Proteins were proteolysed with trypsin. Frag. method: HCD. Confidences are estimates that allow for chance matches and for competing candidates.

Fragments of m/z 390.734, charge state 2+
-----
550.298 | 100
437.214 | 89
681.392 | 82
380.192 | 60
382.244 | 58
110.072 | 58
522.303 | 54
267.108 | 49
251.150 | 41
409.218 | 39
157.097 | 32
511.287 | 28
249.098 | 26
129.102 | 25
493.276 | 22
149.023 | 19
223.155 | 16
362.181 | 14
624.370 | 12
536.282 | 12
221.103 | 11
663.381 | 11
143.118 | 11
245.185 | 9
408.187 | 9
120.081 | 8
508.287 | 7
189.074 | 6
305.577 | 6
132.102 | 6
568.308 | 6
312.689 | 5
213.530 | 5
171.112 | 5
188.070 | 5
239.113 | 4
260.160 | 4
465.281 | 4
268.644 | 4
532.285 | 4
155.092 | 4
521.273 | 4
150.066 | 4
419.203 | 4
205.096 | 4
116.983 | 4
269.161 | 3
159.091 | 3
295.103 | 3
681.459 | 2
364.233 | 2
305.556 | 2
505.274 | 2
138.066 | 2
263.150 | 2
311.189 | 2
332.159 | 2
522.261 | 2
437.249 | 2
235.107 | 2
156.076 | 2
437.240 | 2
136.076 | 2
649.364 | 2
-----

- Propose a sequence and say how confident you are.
  VGIEHLL - almost certain

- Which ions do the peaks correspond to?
  132.10 y1 | 245.19 y2 | 382.24 y3 | 511.29 y4 | 624.37 y5 | 312.69 y5 2+ | 681.39 y6 | 157.10 b2 | 536.28 b5 | 268.64 b5 2+ | 649.36 b6 | 364.23 y3-H2O | 493.28 y4-H2O | 663.38 y6-H2O | 129.10 a2 | 508.29 a5 | 362.18 int(IEH-H2O) | 380.19 int(IEH) | 437.21 int(GIEH) | 110.07 imm H

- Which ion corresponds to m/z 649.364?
  The ion at m/z 649.364 is b6, corresponding to the first 6 residues (VGIEHL), charge 1+.

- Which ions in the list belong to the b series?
  b2, b5 and b6.